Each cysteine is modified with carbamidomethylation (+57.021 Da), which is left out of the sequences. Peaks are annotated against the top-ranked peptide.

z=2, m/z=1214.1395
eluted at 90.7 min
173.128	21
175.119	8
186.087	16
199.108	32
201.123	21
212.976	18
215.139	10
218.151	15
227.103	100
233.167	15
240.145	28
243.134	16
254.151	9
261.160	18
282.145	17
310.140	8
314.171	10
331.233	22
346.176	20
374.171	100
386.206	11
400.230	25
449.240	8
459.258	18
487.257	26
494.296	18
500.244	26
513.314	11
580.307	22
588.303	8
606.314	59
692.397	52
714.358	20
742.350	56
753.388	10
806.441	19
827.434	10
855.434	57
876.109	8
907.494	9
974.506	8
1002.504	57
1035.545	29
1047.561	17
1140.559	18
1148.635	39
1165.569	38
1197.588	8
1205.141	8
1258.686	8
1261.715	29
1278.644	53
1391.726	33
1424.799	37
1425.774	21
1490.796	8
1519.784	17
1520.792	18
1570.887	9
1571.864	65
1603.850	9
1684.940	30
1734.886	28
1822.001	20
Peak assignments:
* 199.108 = internal PT
* 201.123 = y2-NH3
* 215.139 = a2
* 218.151 = y2
* 243.134 = b2
* 261.160 = internal LF
* 314.171 = b3
* 331.233 = y3
* 449.240 = internal TYLA
* 494.296 = y4
* 692.397 = y6
* 714.358 = a6
* 742.350 = b6
* 806.441 = y7
* 855.434 = b7
* 907.494 = y8
* 974.506 = a8
* 1002.504 = b8
* 1035.545 = y9
* 1148.635 = y10
* 1165.569 = b9
* 1205.141 = p-NH3++
* 1261.715 = y11
* 1278.644 = b10
* 1391.726 = b11
* 1424.799 = y12
* 1519.784 = b12
* 1520.792 = b12 13C
* 1571.864 = y13
* 1684.940 = y14
* 1734.886 = b14
* 1822.001 = y15
Peptide candidates:
* LEAYQHLFYLLQTNPTYLAK with an M+1 precursor, highly likely, 90%
Mods: none | Monoisotopic mass: 2425.2682 Da

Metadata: Taxonomy: Homo sapiens. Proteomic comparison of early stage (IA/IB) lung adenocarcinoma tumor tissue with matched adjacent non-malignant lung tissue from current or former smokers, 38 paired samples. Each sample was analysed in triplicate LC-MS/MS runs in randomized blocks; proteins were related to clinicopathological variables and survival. Experimental condition: material: lung tissue; clinical group: lung adenocarcinoma tumor; method: nanoLC-MS/MS, Q Exactive Plus, data-dependent, label-free. The protease here was trypsin. Fragmented using HCD.